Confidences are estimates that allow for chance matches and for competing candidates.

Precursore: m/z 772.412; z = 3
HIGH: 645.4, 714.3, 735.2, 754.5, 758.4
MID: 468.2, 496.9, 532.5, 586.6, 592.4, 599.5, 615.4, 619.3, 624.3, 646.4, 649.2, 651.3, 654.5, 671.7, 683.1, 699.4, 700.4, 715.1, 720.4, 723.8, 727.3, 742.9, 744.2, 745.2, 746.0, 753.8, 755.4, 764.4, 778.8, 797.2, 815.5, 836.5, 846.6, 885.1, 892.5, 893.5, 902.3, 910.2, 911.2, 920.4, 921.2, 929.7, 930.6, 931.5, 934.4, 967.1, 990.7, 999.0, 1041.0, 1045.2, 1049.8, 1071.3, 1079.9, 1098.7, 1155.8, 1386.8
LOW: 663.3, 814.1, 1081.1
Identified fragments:
y5: 532.5
y6 +L: 645.4
y7 +I: 758.4
y8 +G: 815.5
y9 +N(deam): 930.6
y12 2+ +IDA: 615.4
y15 2+ +TFD: 797.2
y16 2+ +V: 846.6
y20 2+: 1079.9
b6: 624.3
b17 2+: 892.5
b19 2+ +NV: 999.0
b20 2+ +T: 1049.8
Putative peptide: GVPQIEVTFDIDAN(deam)GILNVTAK, very likely, 85%
PTMs: deamidation on N14 | Observed mass: 2314.214 Da | Order not fixed by the main ion series: G1-V2, P3-E6, T8-D10, I11-A13, N18-V19, A21-K22

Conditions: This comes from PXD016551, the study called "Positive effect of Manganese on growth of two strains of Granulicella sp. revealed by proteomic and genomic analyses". The material is from Granulicella sp. Sample details: strain: WH15; genome: CP042596; material: cells (cytosolic protein extract); time: day 4 of growth; medium: PSYL5 medium. The enzyme used for digestion was trypsin. The measurements used LTQ Orbitrap Velos as the mass spectrometer and CID for fragmentation. Fragment tolerance: 0.5 m/z.